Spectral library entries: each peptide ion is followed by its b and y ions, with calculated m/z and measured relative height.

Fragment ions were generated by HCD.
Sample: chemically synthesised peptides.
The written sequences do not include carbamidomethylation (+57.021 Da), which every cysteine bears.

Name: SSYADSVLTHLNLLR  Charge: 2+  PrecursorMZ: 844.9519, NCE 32
m/z: 1514.833 | i: 0.039 | ann: y13
m/z: 1514.785 | i: 0.039 | ann: b14
m/z: 1351.769 | i: 0.293 | ann: y12
m/z: 1288.617 | i: 0.037 | ann: b12
m/z: 1280.732 | i: 0.412 | ann: y11
m/z: 1174.574 | i: 0.038 | ann: b11
m/z: 1165.705 | i: 0.356 | ann: y10
m/z: 1078.673 | i: 0.259 | ann: y9
m/z: 979.605 | i: 1.000 | ann: y8
m/z: 866.521 | i: 0.817 | ann: y7
m/z: 801.436 | i: 0.072 | ann: y14^2+
m/z: 765.473 | i: 0.550 | ann: y6
m/z: 757.920 | i: 0.122 | ann: y13^2+
m/z: 710.299 | i: 0.064 | ann: b7
m/z: 676.388 | i: 0.173 | ann: y12^2+
m/z: 640.870 | i: 0.109 | ann: y11^2+
m/z: 628.414 | i: 0.319 | ann: y5
m/z: 611.231 | i: 0.110 | ann: b6
m/z: 583.356 | i: 0.124 | ann: y10^2+
m/z: 539.840 | i: 0.046 | ann: y9^2+
m/z: 524.199 | i: 0.123 | ann: b5
m/z: 515.330 | i: 0.246 | ann: y4
m/z: 490.306 | i: 0.065 | ann: y8^2+
m/z: 433.764 | i: 0.074 | ann: y7^2+
m/z: 409.172 | i: 0.140 | ann: b4
m/z: 401.287 | i: 0.066 | ann: y3
m/z: 338.135 | i: 0.212 | ann: b3
m/z: 288.203 | i: 0.164 | ann: y2
m/z: 175.119 | i: 0.372 | ann: y1
m/z: 175.071 | i: 0.070 | ann: b2

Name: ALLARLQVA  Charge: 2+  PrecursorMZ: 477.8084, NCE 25
m/z: 883.572 | i: 0.019 | ann: y8
m/z: 865.562 | i: 0.043 | ann: b8
m/z: 770.488 | i: 1.000 | ann: y7
m/z: 766.493 | i: 0.488 | ann: b7
m/z: 657.404 | i: 0.392 | ann: y6
m/z: 638.435 | i: 0.043 | ann: b6
m/z: 586.367 | i: 0.069 | ann: y5
m/z: 525.351 | i: 0.046 | ann: b5
m/z: 442.290 | i: 0.021 | ann: y8^2+
m/z: 433.285 | i: 0.108 | ann: b8^2+
m/z: 430.266 | i: 0.013 | ann: y4
m/z: 385.748 | i: 0.127 | ann: y7^2+
m/z: 383.750 | i: 0.159 | ann: b7^2+
m/z: 369.250 | i: 0.009 | ann: b4
m/z: 317.182 | i: 0.015 | ann: y3
m/z: 298.213 | i: 0.074 | ann: b3
m/z: 189.123 | i: 0.170 | ann: y2
m/z: 185.128 | i: 0.406 | ann: b2

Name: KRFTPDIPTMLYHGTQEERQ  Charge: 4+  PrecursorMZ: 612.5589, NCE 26
m/z: 1147.513 | i: 0.018 | ann: y9
m/z: 984.449 | i: 0.028 | ann: y8
m/z: 858.483 | i: 0.312 | ann: b7
m/z: 851.914 | i: 0.033 | ann: y14^2+
m/z: 847.390 | i: 0.058 | ann: y7
m/z: 795.372 | i: 1.000 | ann: y13^2+
m/z: 790.369 | i: 0.024 | ann: y6
m/z: 767.720 | i: 0.020 | ann: b19^3+
m/z: 746.846 | i: 0.223 | ann: y12^2+
m/z: 745.399 | i: 0.283 | ann: b6
m/z: 732.389 | i: 0.016 | ann: b12^2+
m/z: 696.322 | i: 0.153 | ann: y11^2+
m/z: 689.321 | i: 0.021 | ann: y5
m/z: 638.972 | i: 0.020 | ann: y16^3+
m/z: 630.802 | i: 0.049 | ann: y10^2+
m/z: 574.260 | i: 0.033 | ann: y9^2+
m/z: 561.263 | i: 0.029 | ann: y4
m/z: 534.282 | i: 0.017 | ann: b13^3+
m/z: 533.319 | i: 0.022 | ann: b4
m/z: 530.584 | i: 0.860 | ann: y13^3+
m/z: 528.795 | i: 0.020 | ann: b9^2+
m/z: 492.728 | i: 0.023 | ann: y8^2+
m/z: 478.272 | i: 0.044 | ann: b8^2+
m/z: 432.220 | i: 0.025 | ann: y3
m/z: 429.745 | i: 0.427 | ann: b7^2+
m/z: 373.203 | i: 0.342 | ann: b6^2+
m/z: 147.076 | i: 0.181 | ann: y1

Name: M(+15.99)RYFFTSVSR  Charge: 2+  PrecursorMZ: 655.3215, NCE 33
m/z: 1135.524 | i: 0.065 | ann: b9
m/z: 1048.492 | i: 0.067 | ann: b8
m/z: 1006.499 | i: 1.000 | ann: y8
m/z: 949.424 | i: 0.108 | ann: b7
m/z: 862.392 | i: 0.033 | ann: b6
m/z: 843.436 | i: 0.596 | ann: y7
m/z: 761.344 | i: 0.059 | ann: b5
m/z: 696.367 | i: 0.562 | ann: y6
m/z: 581.804 | i: 0.297 | ann: y9^2+
m/z: 549.299 | i: 0.347 | ann: y5
m/z: 448.251 | i: 0.185 | ann: y4
m/z: 361.219 | i: 0.066 | ann: y3
m/z: 304.144 | i: 0.073 | ann: b2
m/z: 262.151 | i: 0.094 | ann: y2
m/z: 175.119 | i: 0.566 | ann: y1

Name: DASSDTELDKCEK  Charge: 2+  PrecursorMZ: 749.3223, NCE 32
m/z: 1351.532 | i: 0.061 | ann: b12
m/z: 1311.573 | i: 0.249 | ann: y11
m/z: 1224.541 | i: 0.367 | ann: y10
m/z: 1222.489 | i: 0.042 | ann: b11
m/z: 1137.509 | i: 0.377 | ann: y9
m/z: 1062.459 | i: 0.010 | ann: b10
m/z: 1022.482 | i: 0.530 | ann: y8
m/z: 934.364 | i: 0.032 | ann: b9
m/z: 921.435 | i: 0.372 | ann: y7
m/z: 819.337 | i: 0.035 | ann: b8
m/z: 792.392 | i: 0.553 | ann: y6
m/z: 706.253 | i: 0.079 | ann: b7
m/z: 691.809 | i: 0.301 | ann: y12^2+
m/z: 679.308 | i: 0.486 | ann: y5
m/z: 656.290 | i: 1.000 | ann: y11^2+
m/z: 612.774 | i: 0.452 | ann: y10^2+
m/z: 577.210 | i: 0.094 | ann: b6
m/z: 569.258 | i: 0.197 | ann: y9^2+
m/z: 564.281 | i: 0.588 | ann: y4
m/z: 511.745 | i: 0.265 | ann: y8^2+
m/z: 476.162 | i: 0.115 | ann: b5
m/z: 461.221 | i: 0.026 | ann: y7^2+
m/z: 436.186 | i: 0.462 | ann: y3
m/z: 396.700 | i: 0.009 | ann: y6^2+
m/z: 361.135 | i: 0.062 | ann: b4
m/z: 276.155 | i: 0.100 | ann: y2
m/z: 274.103 | i: 0.358 | ann: b3
m/z: 187.071 | i: 0.913 | ann: b2
m/z: 147.113 | i: 0.234 | ann: y1

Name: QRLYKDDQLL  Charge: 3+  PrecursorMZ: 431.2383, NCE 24
m/z: 1047.522 | i: 0.008 | ann: b8
m/z: 919.463 | i: 0.032 | ann: b7
m/z: 804.436 | i: 0.044 | ann: b6
m/z: 731.393 | i: 0.019 | ann: y6
m/z: 689.409 | i: 0.056 | ann: b5
m/z: 580.807 | i: 0.829 | ann: b9^2+
m/z: 561.314 | i: 0.493 | ann: b4
m/z: 524.265 | i: 1.000 | ann: b8^2+
m/z: 460.235 | i: 0.169 | ann: b7^2+
m/z: 402.722 | i: 0.019 | ann: b6^2+
m/z: 398.251 | i: 0.088 | ann: b3
m/z: 366.200 | i: 0.008 | ann: y6^2+
m/z: 345.208 | i: 0.005 | ann: b5^2+
m/z: 285.167 | i: 0.096 | ann: b2
m/z: 245.186 | i: 0.115 | ann: y2
m/z: 132.102 | i: 0.842 | ann: y1

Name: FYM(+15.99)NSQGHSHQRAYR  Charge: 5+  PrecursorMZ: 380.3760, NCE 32
m/z: 663.824 | i: 0.043 | ann: y11^2+
m/z: 620.308 | i: 0.080 | ann: y10^2+
m/z: 556.279 | i: 0.354 | ann: y9^2+
m/z: 527.768 | i: 0.211 | ann: y8^2+
m/z: 459.239 | i: 1.000 | ann: y7^2+
m/z: 458.174 | i: 0.071 | ann: b3
m/z: 442.885 | i: 0.055 | ann: y11^3+
m/z: 415.723 | i: 0.344 | ann: y6^2+
m/z: 409.219 | i: 0.079 | ann: y3
m/z: 371.188 | i: 0.209 | ann: y9^3+
m/z: 352.181 | i: 0.188 | ann: y8^3+
m/z: 347.193 | i: 0.232 | ann: y5^2+
m/z: 338.182 | i: 0.058 | ann: y2
m/z: 311.139 | i: 0.069 | ann: b2
m/z: 306.495 | i: 0.046 | ann: y7^3+
m/z: 175.119 | i: 0.288 | ann: y1

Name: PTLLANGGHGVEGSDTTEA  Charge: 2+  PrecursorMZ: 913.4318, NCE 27
m/z: 1627.756 | i: 0.064 | ann: y17
m/z: 1607.766 | i: 0.065 | ann: b17
m/z: 1514.672 | i: 0.146 | ann: y16
m/z: 1506.718 | i: 0.132 | ann: b16
m/z: 1405.671 | i: 0.278 | ann: b15
m/z: 1401.588 | i: 0.324 | ann: y15
m/z: 1330.551 | i: 0.301 | ann: y14
m/z: 1290.644 | i: 0.150 | ann: b14
m/z: 1216.508 | i: 0.238 | ann: y13
m/z: 1203.612 | i: 0.140 | ann: b13
m/z: 1159.486 | i: 0.079 | ann: y12
m/z: 1146.590 | i: 0.599 | ann: b12
m/z: 1102.465 | i: 0.081 | ann: y11
m/z: 1017.548 | i: 0.549 | ann: b11
m/z: 965.406 | i: 0.097 | ann: y10
m/z: 918.479 | i: 0.111 | ann: b10
m/z: 908.384 | i: 0.021 | ann: y9
m/z: 868.908 | i: 1.000 | ann: b18^2+
m/z: 861.458 | i: 0.237 | ann: b9
m/z: 814.382 | i: 0.022 | ann: y17^2+
m/z: 809.316 | i: 0.236 | ann: y8
m/z: 804.387 | i: 0.475 | ann: b17^2+
m/z: 753.863 | i: 0.558 | ann: b16^2+
m/z: 703.339 | i: 0.513 | ann: b15^2+
m/z: 680.273 | i: 0.177 | ann: y7
m/z: 645.826 | i: 0.079 | ann: b14^2+
m/z: 610.356 | i: 0.189 | ann: b6
m/z: 573.799 | i: 0.052 | ann: b12^2+
m/z: 536.220 | i: 0.026 | ann: y5
m/z: 496.313 | i: 0.253 | ann: b5
m/z: 425.276 | i: 0.364 | ann: b4
m/z: 421.193 | i: 0.129 | ann: y4
m/z: 320.145 | i: 0.262 | ann: y3
m/z: 312.192 | i: 0.526 | ann: b3
m/z: 219.098 | i: 0.149 | ann: y2
m/z: 199.108 | i: 0.251 | ann: b2

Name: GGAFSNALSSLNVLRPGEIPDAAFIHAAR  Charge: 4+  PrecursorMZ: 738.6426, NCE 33
m/z: 1464.759 | i: 0.084 | ann: y14
m/z: 1209.666 | i: 0.034 | ann: y23^2+
m/z: 1174.148 | i: 0.141 | ann: y22^2+
m/z: 1117.606 | i: 0.660 | ann: y21^2+
m/z: 1074.090 | i: 0.292 | ann: y20^2+
m/z: 1068.558 | i: 0.617 | ann: y10
m/z: 1030.574 | i: 0.176 | ann: y19^2+
m/z: 974.032 | i: 0.519 | ann: y18^2+
m/z: 971.506 | i: 0.150 | ann: y9
m/z: 917.010 | i: 0.148 | ann: y17^2+
m/z: 867.476 | i: 0.377 | ann: y16^2+
m/z: 856.479 | i: 0.229 | ann: y8
m/z: 810.934 | i: 0.163 | ann: y15^2+
m/z: 785.442 | i: 0.195 | ann: y7
m/z: 783.101 | i: 0.042 | ann: y22^3+
m/z: 745.406 | i: 0.186 | ann: y21^3+
m/z: 732.883 | i: 0.093 | ann: y14^2+
m/z: 718.352 | i: 0.033 | ann: b8
m/z: 716.396 | i: 0.113 | ann: y20^3+
m/z: 714.405 | i: 0.349 | ann: y6
m/z: 687.385 | i: 0.037 | ann: y19^3+
m/z: 649.690 | i: 0.025 | ann: y18^3+
m/z: 611.676 | i: 0.021 | ann: y17^3+
m/z: 605.268 | i: 0.136 | ann: b7
m/z: 591.325 | i: 0.063 | ann: y11^2+
m/z: 567.336 | i: 0.347 | ann: y5
m/z: 540.958 | i: 0.025 | ann: y15^3+
m/z: 534.783 | i: 1.000 | ann: y10^2+
m/z: 534.231 | i: 0.027 | ann: b6
m/z: 486.257 | i: 0.018 | ann: y9^2+
m/z: 454.252 | i: 0.513 | ann: y4
m/z: 428.743 | i: 0.230 | ann: y8^2+
m/z: 420.188 | i: 0.204 | ann: b5
m/z: 393.224 | i: 0.094 | ann: y7^2+
m/z: 357.706 | i: 0.124 | ann: y6^2+
m/z: 333.156 | i: 0.107 | ann: b4
m/z: 317.193 | i: 0.188 | ann: y3
m/z: 284.172 | i: 0.062 | ann: y5^2+
m/z: 246.156 | i: 0.048 | ann: y2
m/z: 227.630 | i: 0.144 | ann: y4^2+
m/z: 186.087 | i: 0.585 | ann: b3
m/z: 175.119 | i: 0.117 | ann: y1
m/z: 115.050 | i: 0.038 | ann: b2